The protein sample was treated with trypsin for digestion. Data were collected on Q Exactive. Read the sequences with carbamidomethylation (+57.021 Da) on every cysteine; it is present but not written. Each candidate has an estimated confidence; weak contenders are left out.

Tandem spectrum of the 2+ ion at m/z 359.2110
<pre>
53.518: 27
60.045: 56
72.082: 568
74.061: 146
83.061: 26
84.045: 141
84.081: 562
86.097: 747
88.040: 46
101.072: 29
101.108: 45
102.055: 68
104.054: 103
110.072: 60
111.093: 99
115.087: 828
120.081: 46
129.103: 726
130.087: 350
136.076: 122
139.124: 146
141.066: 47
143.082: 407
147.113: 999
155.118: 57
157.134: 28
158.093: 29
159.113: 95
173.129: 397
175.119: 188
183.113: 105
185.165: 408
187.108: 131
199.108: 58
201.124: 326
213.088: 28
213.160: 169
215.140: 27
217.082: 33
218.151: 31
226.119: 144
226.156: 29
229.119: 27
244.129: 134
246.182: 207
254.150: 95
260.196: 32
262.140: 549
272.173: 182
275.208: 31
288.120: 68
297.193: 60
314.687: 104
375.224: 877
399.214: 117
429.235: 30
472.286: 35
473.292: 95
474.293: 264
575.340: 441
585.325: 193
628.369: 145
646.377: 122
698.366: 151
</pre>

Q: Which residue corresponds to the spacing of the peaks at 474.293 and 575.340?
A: The two peaks differ by 101.047; this matches threonine (T), residue mass 101.048.

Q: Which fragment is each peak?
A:
mz,ion
147.113,y1
375.224,y3
115.087,a2
86.097,imm. L/I
129.103,y1-H2O
72.082,imm. V
84.081,imm. K-NH3
262.140,y2
575.340,y5
185.165,internal VL-CO
143.082,b2
173.129,internal TV-CO
130.087,y1-NH3
201.124,internal TV
474.293,y4
213.160,internal VL
74.061,imm. T
628.369,y6-H2O
226.119,b3-H2O
244.129,b3
646.377,y6
183.113,internal TV-H2O
314.687,y6-H2O++
88.040,imm. D
101.108,imm. K
429.235,internal TVLD
229.119,internal LD

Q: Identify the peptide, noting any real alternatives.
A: AATVLDK
Match probability: 99%
Other candidates: none

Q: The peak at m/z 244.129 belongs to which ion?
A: m/z 244.129 is due to b3, that is, the first 3 residues (AAT), charge 1+.

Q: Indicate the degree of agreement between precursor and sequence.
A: The calculated value is m/z 359.2107, and the resulting error is +0.8 ppm.

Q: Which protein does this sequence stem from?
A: FprA family A-type flavoprotein (FUT82_13570, A0A0B7GWN0, Treponema phagedenis), residues 216 to 222.